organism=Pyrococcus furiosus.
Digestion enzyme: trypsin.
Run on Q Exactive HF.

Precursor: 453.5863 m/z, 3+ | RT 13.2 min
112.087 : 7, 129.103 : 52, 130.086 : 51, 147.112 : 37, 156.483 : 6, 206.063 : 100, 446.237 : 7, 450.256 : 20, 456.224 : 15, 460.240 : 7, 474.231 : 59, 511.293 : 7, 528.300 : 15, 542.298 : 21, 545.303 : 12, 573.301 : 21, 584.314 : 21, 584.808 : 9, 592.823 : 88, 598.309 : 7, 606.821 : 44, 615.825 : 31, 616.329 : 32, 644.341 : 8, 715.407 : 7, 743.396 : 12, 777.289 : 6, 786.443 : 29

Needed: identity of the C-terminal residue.
K, that is, lysine.

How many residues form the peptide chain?
The peptide has 12 residues.

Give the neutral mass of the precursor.
The neutral mass is 1357.737 Da, from (m/z − 1.00728) × 3.

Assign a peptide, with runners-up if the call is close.
RETSVAVRPSEK
Confidence: firm, 99%

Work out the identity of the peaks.
imm(R-NH3)	112.09
y1-H2O+	129.10
y1-NH3+	130.09
y1+	147.11
a4+	446.24
b8++	450.26
b4-H2O+	456.22
y4+	460.24
b4+	474.23
y10-H2O++	528.30
b10++	542.30
a5+	545.30
b5+	573.30
y11-H2O++	592.82
b11-NH3++	598.31
b11++	606.82
b6+	644.34
y6+	715.41
b7+	743.40
y7+	786.44

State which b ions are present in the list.
b4, b5, b6, b7, b8, b10 and b11.

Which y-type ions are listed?
y1, y4, y6 and y7.

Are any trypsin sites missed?
Yes, 1; the enzyme did not cut after R1.